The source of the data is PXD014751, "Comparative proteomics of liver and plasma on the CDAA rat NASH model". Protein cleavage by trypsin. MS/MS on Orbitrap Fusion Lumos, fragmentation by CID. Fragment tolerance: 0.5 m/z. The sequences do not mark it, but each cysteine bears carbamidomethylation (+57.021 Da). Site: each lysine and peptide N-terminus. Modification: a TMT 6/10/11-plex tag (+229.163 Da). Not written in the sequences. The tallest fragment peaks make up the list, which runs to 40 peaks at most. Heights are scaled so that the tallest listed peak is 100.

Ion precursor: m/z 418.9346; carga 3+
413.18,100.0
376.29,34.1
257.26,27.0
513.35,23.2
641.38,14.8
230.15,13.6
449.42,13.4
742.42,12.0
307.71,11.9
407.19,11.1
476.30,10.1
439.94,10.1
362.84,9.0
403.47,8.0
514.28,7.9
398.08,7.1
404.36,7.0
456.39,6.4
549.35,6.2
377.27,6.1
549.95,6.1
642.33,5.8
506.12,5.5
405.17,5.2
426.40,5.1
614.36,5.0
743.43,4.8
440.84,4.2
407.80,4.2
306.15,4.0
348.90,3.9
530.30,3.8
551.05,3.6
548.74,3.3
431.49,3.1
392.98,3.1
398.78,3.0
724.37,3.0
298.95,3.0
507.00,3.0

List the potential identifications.
#1 LLGQTHK (very high, 98%)

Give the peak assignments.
[(376.29, "y1"), (614.36, "y3"), (307.71, "y3 2+"), (456.39, "b2"), (641.38, "b4"), (257.26, "y2 2+ or b3 2+"), (362.84, "b5-H2O 2+ or y4-H2O 2+"), (513.35, "y2 or b3"), (742.42, "y4 or b5"), (413.18, "prec-H2O 3+"), (377.27, "y1 isotope"), (642.33, "b4 isotope")]

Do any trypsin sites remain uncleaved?
None.

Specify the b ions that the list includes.
b2 and b4.

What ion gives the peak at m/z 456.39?
m/z 456.39, ion b2, the first 2 residues (LL), charge 1+.

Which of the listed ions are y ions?
y1 and y3.